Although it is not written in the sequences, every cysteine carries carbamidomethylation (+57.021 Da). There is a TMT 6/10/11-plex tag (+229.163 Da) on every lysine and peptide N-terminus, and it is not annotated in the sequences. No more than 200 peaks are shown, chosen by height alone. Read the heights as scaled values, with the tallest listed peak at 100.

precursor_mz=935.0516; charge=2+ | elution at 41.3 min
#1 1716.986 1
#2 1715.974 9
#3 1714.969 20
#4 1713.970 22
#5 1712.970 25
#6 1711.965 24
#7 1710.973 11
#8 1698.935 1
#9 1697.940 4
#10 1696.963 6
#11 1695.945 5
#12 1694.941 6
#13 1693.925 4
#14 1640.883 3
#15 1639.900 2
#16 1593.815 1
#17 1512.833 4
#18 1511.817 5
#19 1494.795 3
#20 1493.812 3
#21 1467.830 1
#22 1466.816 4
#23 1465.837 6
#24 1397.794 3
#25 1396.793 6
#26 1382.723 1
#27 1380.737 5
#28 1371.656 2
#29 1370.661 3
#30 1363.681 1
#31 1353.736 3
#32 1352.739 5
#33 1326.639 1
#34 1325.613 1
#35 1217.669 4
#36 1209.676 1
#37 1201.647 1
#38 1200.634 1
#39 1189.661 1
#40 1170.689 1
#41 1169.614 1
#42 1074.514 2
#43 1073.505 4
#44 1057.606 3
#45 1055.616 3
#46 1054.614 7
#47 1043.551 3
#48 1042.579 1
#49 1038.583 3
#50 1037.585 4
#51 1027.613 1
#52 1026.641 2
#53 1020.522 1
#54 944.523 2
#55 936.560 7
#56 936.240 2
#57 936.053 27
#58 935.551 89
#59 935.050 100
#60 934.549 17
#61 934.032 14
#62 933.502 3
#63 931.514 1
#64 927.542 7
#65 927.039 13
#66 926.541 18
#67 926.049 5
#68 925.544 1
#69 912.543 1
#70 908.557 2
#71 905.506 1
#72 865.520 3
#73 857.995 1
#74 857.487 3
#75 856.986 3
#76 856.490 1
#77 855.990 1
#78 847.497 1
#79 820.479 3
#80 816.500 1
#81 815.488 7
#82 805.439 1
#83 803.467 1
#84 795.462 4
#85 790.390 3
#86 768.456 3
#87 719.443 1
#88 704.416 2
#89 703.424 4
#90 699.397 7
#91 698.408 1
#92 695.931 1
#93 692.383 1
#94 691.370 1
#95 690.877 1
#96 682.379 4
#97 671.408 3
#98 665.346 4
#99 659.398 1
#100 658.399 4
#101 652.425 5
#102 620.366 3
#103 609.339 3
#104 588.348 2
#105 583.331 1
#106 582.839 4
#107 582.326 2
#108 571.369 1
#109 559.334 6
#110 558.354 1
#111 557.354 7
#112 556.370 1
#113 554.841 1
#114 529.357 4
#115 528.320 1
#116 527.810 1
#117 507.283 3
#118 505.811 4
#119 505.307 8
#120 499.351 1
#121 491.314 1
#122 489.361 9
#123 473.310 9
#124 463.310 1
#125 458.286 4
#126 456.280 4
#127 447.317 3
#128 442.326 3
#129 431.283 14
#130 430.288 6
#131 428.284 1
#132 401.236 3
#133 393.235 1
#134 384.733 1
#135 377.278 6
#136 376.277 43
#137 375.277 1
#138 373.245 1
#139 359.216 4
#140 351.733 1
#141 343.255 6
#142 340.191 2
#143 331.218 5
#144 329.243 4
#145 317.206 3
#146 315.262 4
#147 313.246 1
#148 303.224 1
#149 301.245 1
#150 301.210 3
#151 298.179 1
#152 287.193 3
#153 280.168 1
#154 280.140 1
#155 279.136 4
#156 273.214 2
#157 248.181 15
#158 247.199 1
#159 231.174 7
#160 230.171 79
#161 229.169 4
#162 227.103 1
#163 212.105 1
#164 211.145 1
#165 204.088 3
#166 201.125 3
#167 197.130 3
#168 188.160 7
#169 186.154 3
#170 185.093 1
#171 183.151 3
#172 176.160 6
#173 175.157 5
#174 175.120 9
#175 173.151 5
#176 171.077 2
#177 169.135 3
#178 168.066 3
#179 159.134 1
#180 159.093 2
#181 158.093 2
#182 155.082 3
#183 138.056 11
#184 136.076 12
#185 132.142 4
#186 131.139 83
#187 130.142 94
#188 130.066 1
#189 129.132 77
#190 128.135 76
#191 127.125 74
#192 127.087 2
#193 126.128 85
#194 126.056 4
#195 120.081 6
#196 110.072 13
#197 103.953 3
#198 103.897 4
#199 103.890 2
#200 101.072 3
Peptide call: SRPELLEYYIK [high]
Modified residues: only the fixed ones
Theoretical neutral mass: 1868.0813 Da
Explained intensity: 65%
Bond coverage: 9 of 10
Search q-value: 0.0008
Protein match: E3 ubiquitin/ISG15 ligase TRIM25 (TRIM25, Q14258)
Location: 448-458
Precursor neutral mass: 1868.089 Da
Ions assigned:
y1 376.277
y2 489.361
y3 652.425
y4 815.488
y5 944.523
y6 1057.606
y7 1170.689
y9 1396.793
b1 317.206
b2 473.310
b4 699.397
b7 1054.614
b7^2 527.810
b8 1217.669
b8^2 609.339
b9 1380.737
b9^2 690.877
b10 1493.812
b2-NH3 456.280
b4-NH3 682.379
b5-NH3 795.462
b6-NH3 908.557
b7-NH3 1037.585
b8-NH3 1200.634
a4 671.408
a9 1352.739
precursor-H2O^2 926.049
precursor-NH3^2 926.541
precursor^2 935.050
immonium Y 136.076
cleaved tag 230.171
reporter ion 126.128
reporter ion 127.125
reporter ion 128.135
reporter ion 129.132
reporter ion 130.142
reporter ion 131.139
reporter ion+i 132.142
cleaved tag+i 231.174
y1+i 377.278
precursor-NH3^2+i 927.039
precursor-NH3^2+2i 927.542
precursor^2+i 935.551
precursor^2+2i 936.053
precursor^2+3i 936.560
b7-NH3+i 1038.583
b7+i 1055.616
b8-NH3+i 1201.647
a9+i 1353.736
y9+i 1397.794

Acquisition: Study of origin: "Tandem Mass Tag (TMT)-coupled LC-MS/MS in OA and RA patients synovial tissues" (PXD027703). Sample from Homo sapiens. Recorded for this sample: run type: fraction series; material: synovial tissue; mixed groups: rheumatoid arthritis pools and osteoarthritis pools; extract: high pH reversed-phase peptide fraction. The proteins underwent trypsin digestion. The spectra come from Q Exactive, and fragmentation was by HCD.